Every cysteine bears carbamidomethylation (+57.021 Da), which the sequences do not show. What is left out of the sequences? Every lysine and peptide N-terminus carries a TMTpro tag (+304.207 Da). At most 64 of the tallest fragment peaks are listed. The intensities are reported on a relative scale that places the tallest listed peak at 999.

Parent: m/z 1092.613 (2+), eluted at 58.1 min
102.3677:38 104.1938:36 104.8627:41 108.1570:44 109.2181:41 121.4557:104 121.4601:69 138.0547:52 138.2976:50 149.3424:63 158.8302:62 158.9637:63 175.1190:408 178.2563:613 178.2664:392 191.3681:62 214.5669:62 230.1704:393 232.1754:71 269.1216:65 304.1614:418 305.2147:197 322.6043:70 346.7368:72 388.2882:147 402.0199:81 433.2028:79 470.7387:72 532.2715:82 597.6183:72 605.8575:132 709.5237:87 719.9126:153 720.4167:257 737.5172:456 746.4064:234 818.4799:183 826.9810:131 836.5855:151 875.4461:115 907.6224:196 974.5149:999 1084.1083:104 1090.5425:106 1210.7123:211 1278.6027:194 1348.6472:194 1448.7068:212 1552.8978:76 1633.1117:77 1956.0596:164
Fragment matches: 974.5149: y8, 737.5172: b1, 304.1614: y2, 175.1190: y1, 720.4167: b8++ 13C, 746.4064: y6, 1210.7123: b6, 305.2147: cleaved tag, 907.6224: b3, 1348.6472: y12, 719.9126: b8++, 836.5855: b2, 826.9810: b10++, 875.4461: y7, 1084.1083: p-NH3++, 709.5237: a1, 532.2715: y4, 433.2028: y3
Likeliest peptide: KVAGMDVELTVEER
Certainty: 99%
Alternatives: none found
Modifications: only the fixed ones; Formula: C82[13C]14H164N20[15N]4O30S; Monoisotopic mass: 2183.2117 Da; Taxon: Mus musculus; Precursor neutral mass: 2183.211 Da; Order not shown by the fragments: G4-D6, L9-T10

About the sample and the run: Sample source (organism): Mus musculus. The sample: material: heart. Enzymatic digestion was performed using trypsin. The spectra come from Orbitrap Fusion Lumos, and fragmentation was by HCD.